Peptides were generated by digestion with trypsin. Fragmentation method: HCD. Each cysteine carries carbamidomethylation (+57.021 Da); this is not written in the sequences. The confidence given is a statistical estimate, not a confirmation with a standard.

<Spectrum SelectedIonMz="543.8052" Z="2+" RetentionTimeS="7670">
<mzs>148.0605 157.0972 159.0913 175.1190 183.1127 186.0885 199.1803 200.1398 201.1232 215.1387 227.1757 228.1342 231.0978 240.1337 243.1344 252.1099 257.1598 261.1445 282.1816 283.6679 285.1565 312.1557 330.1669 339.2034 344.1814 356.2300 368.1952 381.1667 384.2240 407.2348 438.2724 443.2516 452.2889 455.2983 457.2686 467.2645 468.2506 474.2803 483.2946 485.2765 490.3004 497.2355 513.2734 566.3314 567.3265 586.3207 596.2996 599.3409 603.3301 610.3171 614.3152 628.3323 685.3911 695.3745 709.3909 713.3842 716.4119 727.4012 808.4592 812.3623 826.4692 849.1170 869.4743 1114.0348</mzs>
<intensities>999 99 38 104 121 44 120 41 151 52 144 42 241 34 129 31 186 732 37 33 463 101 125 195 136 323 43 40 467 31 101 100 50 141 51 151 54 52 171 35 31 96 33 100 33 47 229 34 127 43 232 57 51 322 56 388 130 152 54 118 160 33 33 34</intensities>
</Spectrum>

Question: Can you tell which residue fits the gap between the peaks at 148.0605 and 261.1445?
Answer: The difference is 113.0840, which corresponds to leucine or isoleucine (L/I), residue mass 113.0841.

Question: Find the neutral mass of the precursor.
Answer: 1085.596 Da; that is (m/z − 1.00728) times 2.

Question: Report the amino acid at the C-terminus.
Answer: The residue is glutamate (E).

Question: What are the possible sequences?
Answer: VGAGVVTEILE (0.99)

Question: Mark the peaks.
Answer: y(1) 148.06; y(2) 261.14; b(5) 384.22; b(4) 285.16; b(8) 713.38; a(5) 356.23; b(8)-H2O 695.37; internal-TE 231.10; a(4) 257.16; b(6) 483.29; b(9) 826.47; internal-VT 201.12; internal-IL 227.18; a(6) 455.30; internal-TEI 344.18; y(2)-H2O 243.13; internal-VTE 330.17; internal-VT-H2O 183.11; internal-IL-CO 199.18; internal-VTE-H2O 312.16; internal-VTEI 443.25; b(7)-H2O 566.33; b(2) 157.10; b(9)-H2O 808.46; a(8) 685.39; internal-TEIL 457.27; internal-GAG 186.09; b(3) 228.13; a(3) 200.14

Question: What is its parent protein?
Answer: Elongation factor Tu (tuf, Q6MJ00, Bdellovibrio bacteriovorus), residues 386 to 396.